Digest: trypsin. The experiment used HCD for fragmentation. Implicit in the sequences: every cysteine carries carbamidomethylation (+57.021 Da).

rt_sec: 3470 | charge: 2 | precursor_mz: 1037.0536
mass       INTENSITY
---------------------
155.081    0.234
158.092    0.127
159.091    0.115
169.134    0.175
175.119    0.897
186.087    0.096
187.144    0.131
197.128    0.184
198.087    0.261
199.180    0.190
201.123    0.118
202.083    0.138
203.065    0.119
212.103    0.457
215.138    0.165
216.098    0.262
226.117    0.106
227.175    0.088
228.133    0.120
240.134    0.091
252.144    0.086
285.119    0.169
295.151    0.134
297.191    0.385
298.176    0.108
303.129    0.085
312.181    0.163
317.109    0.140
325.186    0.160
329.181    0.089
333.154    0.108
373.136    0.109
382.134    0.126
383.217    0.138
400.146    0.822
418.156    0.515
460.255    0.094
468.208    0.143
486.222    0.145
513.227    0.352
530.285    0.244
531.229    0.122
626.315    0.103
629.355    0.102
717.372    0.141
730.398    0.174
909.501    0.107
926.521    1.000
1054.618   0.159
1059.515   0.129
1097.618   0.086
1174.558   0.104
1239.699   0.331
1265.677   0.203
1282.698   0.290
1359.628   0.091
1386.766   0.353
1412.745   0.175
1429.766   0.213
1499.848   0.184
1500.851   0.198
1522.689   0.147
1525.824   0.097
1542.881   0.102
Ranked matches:
1) DSNTLLFGQK(+43.01)PVTVFAHR, probability 80%
Precursor neutral mass: 2072.093 Da
Interpreted peaks: 158.092 y(1)-NH3, 169.134 int PV-CO, 175.119 y(1), 186.087 int GQ, 187.144 int TL-CO, 197.128 int PV, 198.087 int NT-H2O, 199.180 int LL-CO, 201.123 int VT, 202.083 int SN, 203.065 b(2), 215.138 int TL, 216.098 int NT, 227.175 int LL, 285.119 int SNT-H2O, 295.151 y(2)-NH3, 298.176 int PVT, 303.129 int SNT, 312.181 y(2), 317.109 b(3), 329.181 int NTL, 333.154 int FGQ, 383.217 y(3), 400.146 b(4)-H2O, 418.156 b(4), 513.227 b(5)-H2O, 530.285 y(4), 626.315 b(6)-H2O, 629.355 y(5), 730.398 y(6), 909.501 y(8)-NH3, 926.521 y(8), 1097.618 y(9), 1265.677 y(11)-NH3, 1282.698 y(11), 1412.745 y(12)-NH3, 1429.766 y(12), 1525.824 b(14)-H2O, 1542.881 y(13)